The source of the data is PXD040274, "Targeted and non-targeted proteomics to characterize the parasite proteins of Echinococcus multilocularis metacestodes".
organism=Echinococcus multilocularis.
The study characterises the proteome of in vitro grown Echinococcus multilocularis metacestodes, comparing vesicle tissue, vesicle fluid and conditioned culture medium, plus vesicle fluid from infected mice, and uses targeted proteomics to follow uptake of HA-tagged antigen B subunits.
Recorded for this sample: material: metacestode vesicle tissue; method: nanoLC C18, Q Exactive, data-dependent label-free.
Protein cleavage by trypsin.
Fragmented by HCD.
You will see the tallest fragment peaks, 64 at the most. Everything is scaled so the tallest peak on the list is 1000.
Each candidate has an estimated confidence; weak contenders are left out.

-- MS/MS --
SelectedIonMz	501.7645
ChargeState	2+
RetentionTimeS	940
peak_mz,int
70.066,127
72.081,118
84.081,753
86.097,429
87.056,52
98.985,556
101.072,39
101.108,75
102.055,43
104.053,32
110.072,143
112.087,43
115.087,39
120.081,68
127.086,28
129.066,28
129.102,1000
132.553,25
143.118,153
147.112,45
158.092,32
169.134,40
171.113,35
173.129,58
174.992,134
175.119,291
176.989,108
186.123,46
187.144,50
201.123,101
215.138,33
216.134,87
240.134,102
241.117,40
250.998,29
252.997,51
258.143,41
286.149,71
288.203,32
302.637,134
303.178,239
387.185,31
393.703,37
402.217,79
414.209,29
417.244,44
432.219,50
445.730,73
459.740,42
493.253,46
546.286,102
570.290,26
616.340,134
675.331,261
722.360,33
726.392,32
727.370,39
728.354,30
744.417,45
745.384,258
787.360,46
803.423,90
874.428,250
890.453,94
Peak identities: 175.119 = y(1), 303.178 = y(2), 432.219 = y(3), 616.340 = y(5), 745.384 = y(6), 874.428 = y(7), 258.143 = b(2), 387.185 = b(3), 158.092 = y(1)-NH3, 286.149 = y(2)-NH3, 414.209 = y(3)-H2O, 727.370 = y(6)-H2O, 728.354 = y(6)-NH3, 240.134 = b(2)-H2O, 241.117 = b(2)-NH3, 101.108 = a(1), 493.253 = precursor-NH3(2+), 84.081 = K-NH3 immonium, 86.097 = L/I immonium, 101.072 = Q immonium, 102.055 = E immonium, 112.087 = R-NH3 immonium
Shortlist: {"KEELAEQR": "99%"}
Modified residues: none
Calculated monoisotopic mass: 1001.5142 Da
Explained intensity: 41%
Protein match: phosphoenolpyruvate carboxykinase (GTP) (I3NX80)
Location: 631-638
Species: Echinococcus multilocularis
Precursor neutral mass: 1001.514 Da
Specificity: one end was not made by the enzyme
Order taken from the database: L4-A5